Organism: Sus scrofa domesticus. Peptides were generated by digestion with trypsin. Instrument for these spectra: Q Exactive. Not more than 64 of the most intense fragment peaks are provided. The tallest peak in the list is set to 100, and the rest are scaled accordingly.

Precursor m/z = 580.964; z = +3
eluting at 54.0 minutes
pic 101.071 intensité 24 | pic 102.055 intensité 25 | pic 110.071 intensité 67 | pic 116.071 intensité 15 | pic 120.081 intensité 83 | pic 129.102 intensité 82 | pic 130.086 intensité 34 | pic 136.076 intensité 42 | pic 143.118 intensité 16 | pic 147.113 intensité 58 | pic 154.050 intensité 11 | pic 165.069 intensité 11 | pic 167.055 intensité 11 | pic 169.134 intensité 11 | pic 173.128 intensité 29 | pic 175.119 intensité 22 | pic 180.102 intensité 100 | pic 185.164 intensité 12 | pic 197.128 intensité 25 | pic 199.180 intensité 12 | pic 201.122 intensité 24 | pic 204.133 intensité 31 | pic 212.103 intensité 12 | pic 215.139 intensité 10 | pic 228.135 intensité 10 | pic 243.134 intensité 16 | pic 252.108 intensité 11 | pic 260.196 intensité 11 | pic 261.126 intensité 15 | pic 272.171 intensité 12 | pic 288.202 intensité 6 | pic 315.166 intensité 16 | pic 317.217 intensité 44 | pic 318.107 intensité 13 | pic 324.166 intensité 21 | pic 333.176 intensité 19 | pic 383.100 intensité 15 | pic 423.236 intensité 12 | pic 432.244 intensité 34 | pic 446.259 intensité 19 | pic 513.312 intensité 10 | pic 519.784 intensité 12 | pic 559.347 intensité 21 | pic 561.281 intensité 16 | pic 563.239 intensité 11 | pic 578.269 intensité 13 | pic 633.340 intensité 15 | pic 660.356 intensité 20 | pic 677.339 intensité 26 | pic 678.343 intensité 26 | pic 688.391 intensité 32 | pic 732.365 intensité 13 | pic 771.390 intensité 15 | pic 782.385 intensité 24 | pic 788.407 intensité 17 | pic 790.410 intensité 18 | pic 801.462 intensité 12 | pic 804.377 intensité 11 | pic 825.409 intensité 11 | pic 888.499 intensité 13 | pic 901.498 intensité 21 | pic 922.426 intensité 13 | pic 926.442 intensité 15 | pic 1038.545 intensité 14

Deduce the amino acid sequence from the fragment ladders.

Precursor (3+) at m/z 580.964: neutral mass 1739.870 Da.

From a start of water plus a proton (19.018), the y ions read from the C-terminal end:
y1 147.113: +128.095 = K
y2 260.196: +113.083 = L/I
y3 317.217: +57.021 = G
y4 432.244: +115.027 = tentatively D
y5 561.281: +129.037 = E
y6 660.356: +99.075 = V
y7 788.407: +128.051 = Q
y8 901.498: +113.091 = L/I
y9 1038.545: +137.047 = H
Gap from the last y ion to MH+: 702.33 = a stretch of undetermined residues

What the steps support is [702.33]HLQVE[115.027]GLK; they leave the rest open. Leu and Ile weigh the same, so both are written L.

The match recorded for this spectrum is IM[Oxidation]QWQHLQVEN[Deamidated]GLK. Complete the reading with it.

702.33 = IM[Oxidation]QWQ (calculated 702.316)
115.027 = N[Deamidated] (calculated 115.027)
Its calculated mass is 1739.866 Da, and the precursor gives 1739.870.

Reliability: 0.98
What each peak is:
immonium Q 101.071
immonium E 102.055
immonium H 110.071
y1-H2O 129.102
y1-NH3 130.086
y1 147.113
b2-CH4SO 197.128
y2 260.196
b2 261.126
y3 317.217
y4 432.244
y9 2+ 519.784
y5 561.281
y6 660.356
y12-NH3 2+ 732.365
y7-NH3 771.390
y7 788.407
y8 901.498
y9 1038.545